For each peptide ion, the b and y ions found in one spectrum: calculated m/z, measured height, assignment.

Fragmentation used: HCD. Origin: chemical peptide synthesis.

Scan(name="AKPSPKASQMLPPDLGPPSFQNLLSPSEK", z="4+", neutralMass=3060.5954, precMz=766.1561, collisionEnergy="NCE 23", data={147.1128: (7, "y1"), 200.1394: (35, "b2"), 276.1554: (4, "y2"), 363.1874: (4, "y3"), 384.2242: (4, "b4"), 444.2453: (3, "y8^2+"), 448.2534: (2, "b9^2+"), 460.2402: (57, "y4"), 508.2746: (6, "y9^2+"), 513.7737: (3, "b10^2+"), 521.2851: (2, "b15^3+"), 540.2922: (3, "b16^3+"), 547.2722: (62, "y5"), 570.3157: (26, "b11^2+"), 572.6431: (7, "b17^3+"), 581.8088: (3, "y10^2+"), 604.9941: (3, "b18^3+"), 618.8421: (10, "b12^2+"), 625.3248: (5, "y11^2+"), 634.0048: (6, "b19^3+"), 660.3563: (61, "y6"), 673.8512: (5, "y12^2+"), 722.3776: (96, "y13^2+"), 724.8820: (27, "b14^2+"), 725.7137: (5, "b21^3+"), 750.8883: (15, "y14^2+"), 763.7280: (11, "b22^3+"), 767.4410: (5, "b8"), 773.4404: (17, "y7"), 781.4240: (17, "b15^2+"), 801.4227: (16, "b23^3+"), 809.9347: (100, "b16^2+"), 858.4611: (7, "b17^2+"), 868.1281: (3, "b25^3+"), 887.4833: (41, "y8"), 913.4702: (5, "y17^2+"), 950.5035: (14, "b19^2+"), 961.9965: (27, "y18^2+"), 1015.5419: (21, "y9"), 1024.0377: (9, "b20^2+"), 1026.5400: (7, "b10"), 1088.0670: (9, "b21^2+"), 1139.6241: (45, "b11"), 1145.0885: (13, "b22^2+"), 1162.6102: (13, "y10"), 1201.6305: (3, "b23^2+"), 1249.6423: (7, "y11"), 1346.6951: (30, "y12"), 1443.7478: (3, "y13"), 1500.7693: (2, "y14")})

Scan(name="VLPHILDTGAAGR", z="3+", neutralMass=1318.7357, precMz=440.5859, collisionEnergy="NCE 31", data={175.1190: (52, "y1"), 213.1598: (50, "b2"), 232.1404: (21, "y2"), 303.1775: (45, "y3"), 374.2146: (40, "y4"), 431.2361: (72, "y5"), 447.2714: (20, "b4"), 505.7725: (60, "y10^2+"), 532.2838: (51, "y6"), 554.2989: (100, "y11^2+"), 647.3107: (47, "y7"), 673.4396: (12, "b6"), 760.3948: (77, "y8"), 788.4665: (11, "b7"), 873.4789: (82, "y9")})

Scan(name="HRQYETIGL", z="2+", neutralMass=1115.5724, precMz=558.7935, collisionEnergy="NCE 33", data={132.1019: (20, "y1"), 189.1234: (25, "y2"), 293.1483: (7, "b4^2+"), 294.1673: (9, "b2"), 357.6695: (36, "b5^2+"), 408.1934: (100, "b6^2+"), 464.7354: (9, "b7^2+"), 493.2462: (20, "b8^2+"), 585.2892: (6, "b4"), 714.3318: (33, "b5"), 815.3795: (54, "b6"), 928.4636: (16, "b7"), 985.4850: (10, "b8")})

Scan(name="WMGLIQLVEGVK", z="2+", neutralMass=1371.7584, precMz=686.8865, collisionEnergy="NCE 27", data={147.1128: (5, "y1"), 246.1812: (1, "y2"), 303.2027: (6, "y3"), 318.1271: (18, "b2"), 375.1485: (15, "b3"), 432.2453: (7, "y4"), 443.2738: (1, "y8^2+"), 488.2326: (8, "b4"), 528.3266: (1, "y10^2+"), 531.3137: (6, "y5"), 593.8469: (3, "y11^2+"), 601.3167: (4, "b5"), 644.3978: (9, "y6"), 729.3752: (2, "b6"), 772.4564: (28, "y7"), 842.4593: (2, "b7"), 885.5404: (37, "y8"), 941.5277: (1, "b8"), 998.6245: (9, "y9"), 1055.6459: (100, "y10"), 1127.5918: (1, "b10"), 1186.6864: (20, "y11"), 1226.6602: (1, "b11")})

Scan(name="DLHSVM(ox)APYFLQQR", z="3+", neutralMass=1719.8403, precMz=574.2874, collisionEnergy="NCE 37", data={175.1190: (21, "y1"), 216.1217: (1, "y3^2+"), 229.1183: (1, "b2"), 272.6637: (1, "y4^2+"), 276.6425: (1, "b5^2+"), 303.1775: (16, "y2"), 346.1979: (1, "y5^2+"), 350.1602: (12, "b6^2+"), 366.1772: (27, "b3"), 385.6787: (6, "b7^2+"), 431.2361: (48, "y3"), 434.2051: (8, "b8^2+"), 453.2092: (25, "b4"), 476.2560: (6, "y7^2+"), 515.7368: (1, "b9^2+"), 544.3202: (70, "y4"), 552.2776: (29, "b5"), 585.2922: (1, "y9^2+"), 589.2710: (1, "b10^2+"), 678.3425: (2, "y11^2+"), 691.3886: (100, "y5"), 699.3130: (43, "b6"), 770.3502: (45, "b7"), 854.4519: (44, "y6"), 867.4029: (1, "b8"), 951.5047: (35, "y7"), 1022.5418: (5, "y8"), 1030.4662: (5, "b9"), 1177.5347: (1, "b10")})

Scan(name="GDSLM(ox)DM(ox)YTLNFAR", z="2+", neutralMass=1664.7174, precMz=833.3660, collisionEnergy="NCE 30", data={175.1190: (37, "y1"), 246.1561: (35, "y2"), 260.0877: (55, "b3"), 393.2245: (51, "y3"), 507.2674: (74, "y4"), 620.3515: (75, "y5"), 635.2341: (10, "b6"), 647.2838: (35, "y10^2+"), 721.3992: (100, "y6"), 884.4625: (82, "y7"), 1031.4979: (46, "y8"), 1146.5248: (92, "y9"), 1293.5602: (39, "y10")})

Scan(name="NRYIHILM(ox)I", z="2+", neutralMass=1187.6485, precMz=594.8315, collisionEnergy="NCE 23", data={132.1019: (14, "y1"), 279.1373: (37, "y2"), 392.2214: (17, "y3"), 455.7665: (27, "b7^2+"), 529.2842: (100, "b8^2+"), 547.2987: (12, "b4"), 642.3643: (15, "y5"), 684.3576: (13, "b5"), 797.4417: (35, "b6"), 910.5258: (45, "b7")})

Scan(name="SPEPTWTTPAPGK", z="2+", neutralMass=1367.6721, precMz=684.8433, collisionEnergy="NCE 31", data={147.1128: (7, "y1"), 185.0921: (43, "b2"), 204.1343: (5, "y2"), 301.1870: (75, "y3"), 314.1347: (46, "b3"), 372.2242: (4, "y4"), 411.1874: (1, "b4"), 469.2769: (41, "y5"), 512.2351: (5, "b5"), 528.2797: (45, "y10^2+"), 570.3246: (17, "y6"), 592.8010: (4, "y11^2+"), 641.3273: (7, "y12^2+"), 671.3723: (28, "y7"), 698.3144: (5, "b6"), 799.3621: (1, "b7"), 857.4516: (22, "y8"), 900.4098: (5, "b8"), 958.4993: (16, "y9"), 1055.5520: (100, "y10"), 1068.4996: (8, "b10"), 1184.5946: (17, "y11")})

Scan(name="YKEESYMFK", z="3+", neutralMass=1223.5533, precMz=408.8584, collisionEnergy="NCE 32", data={147.1128: (92, "y1"), 292.1656: (15, "b2"), 294.1812: (100, "y2"), 294.6461: (2, "y4^2+"), 421.2082: (11, "b3"), 425.2217: (66, "y3"), 531.2523: (6, "y8^2+"), 550.2507: (3, "b4"), 588.2850: (19, "y4"), 637.2828: (10, "b5"), 800.3461: (2, "b6"), 804.3597: (4, "y6"), 933.4022: (5, "y7")})

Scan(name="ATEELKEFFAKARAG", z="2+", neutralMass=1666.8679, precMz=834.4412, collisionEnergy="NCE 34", data={147.0764: (8, "y2"), 173.0921: (21, "b2"), 302.1347: (19, "b3"), 374.2146: (21, "y4"), 431.1772: (41, "b4"), 502.3096: (15, "y5"), 544.2613: (17, "b5"), 562.8142: (22, "y10^2+"), 573.3467: (26, "y6"), 619.3562: (13, "y11^2+"), 720.4152: (45, "y7"), 748.3988: (10, "y13^2+"), 798.9227: (14, "y14^2+"), 867.4835: (70, "y8"), 996.5261: (100, "y9"), 1124.6211: (100, "y10"), 1237.7052: (24, "y11")})

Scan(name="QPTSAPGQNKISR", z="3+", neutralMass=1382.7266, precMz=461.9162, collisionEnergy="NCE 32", data={175.1190: (4, "y1"), 226.1186: (3, "b2"), 252.1686: (1, "y4^2+"), 262.1510: (7, "y2"), 309.1901: (2, "y5^2+"), 373.2194: (2, "y6^2+"), 375.2350: (16, "y3"), 401.7301: (10, "y7^2+"), 450.2565: (100, "y8^2+"), 485.2354: (1, "b5"), 485.7751: (14, "y9^2+"), 503.3300: (7, "y4"), 529.2911: (7, "y10^2+"), 579.8149: (8, "y11^2+"), 617.3729: (13, "y5"), 628.3413: (1, "y12^2+"), 745.4315: (3, "y6"), 802.4530: (10, "y7"), 899.5057: (9, "y8"), 970.5428: (1, "y9"), 1057.5748: (1, "y10")})

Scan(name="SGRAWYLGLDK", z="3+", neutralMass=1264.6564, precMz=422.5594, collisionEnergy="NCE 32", data={145.0608: (1, "b2"), 147.1128: (29, "y1"), 188.1155: (1, "y3^2+"), 216.6263: (1, "y4^2+"), 262.1397: (65, "y2"), 273.1683: (3, "y5^2+"), 279.6428: (7, "b5^2+"), 301.1619: (10, "b3"), 361.1745: (5, "b6^2+"), 372.1990: (12, "b4"), 375.2238: (13, "y3"), 432.2453: (100, "y4"), 545.3293: (40, "y5"), 558.2783: (45, "b5"), 560.2827: (1, "b10^2+"), 589.8195: (2, "y10^2+"), 708.3926: (7, "y6"), 721.3416: (55, "b6"), 834.4257: (1, "b7"), 891.4471: (1, "b8")})

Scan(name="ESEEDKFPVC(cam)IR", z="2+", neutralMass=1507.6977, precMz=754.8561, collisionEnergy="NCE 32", data={175.1190: (7, "y1"), 217.0819: (5, "b2"), 288.2030: (3, "y2"), 346.1245: (5, "b3"), 396.2153: (1, "y6^2+"), 448.2337: (7, "y3"), 460.2628: (3, "y7^2+"), 475.1671: (2, "b4"), 517.7762: (2, "y8^2+"), 547.3021: (3, "y4"), 582.2975: (2, "y9^2+"), 590.1940: (4, "b5"), 644.3549: (100, "y5"), 646.8188: (3, "y10^2+"), 690.3348: (8, "y11^2+"), 718.2890: (3, "b6"), 791.4233: (51, "y6"), 865.3574: (9, "b7"), 919.5182: (17, "y7"), 962.4102: (1, "b8"), 1034.5452: (15, "y8"), 1061.4786: (1, "b9"), 1163.5878: (6, "y9"), 1292.6304: (2, "y10"), 1334.5933: (1, "b11")})

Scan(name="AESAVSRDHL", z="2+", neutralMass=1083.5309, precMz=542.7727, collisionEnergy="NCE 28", data={132.1019: (3, "y1"), 201.0870: (60, "b2"), 269.1608: (19, "y2"), 288.1190: (21, "b3"), 359.1561: (17, "b4"), 363.6983: (6, "y6^2+"), 384.1878: (9, "y3"), 399.2169: (9, "y7^2+"), 442.7329: (78, "y8^2+"), 458.2245: (8, "b5"), 477.2254: (72, "b9^2+"), 507.2542: (19, "y9^2+"), 627.3209: (52, "y5"), 701.3577: (9, "b7"), 726.3893: (52, "y6"), 797.4265: (30, "y7"), 816.3846: (22, "b8"), 884.4584: (100, "y8")})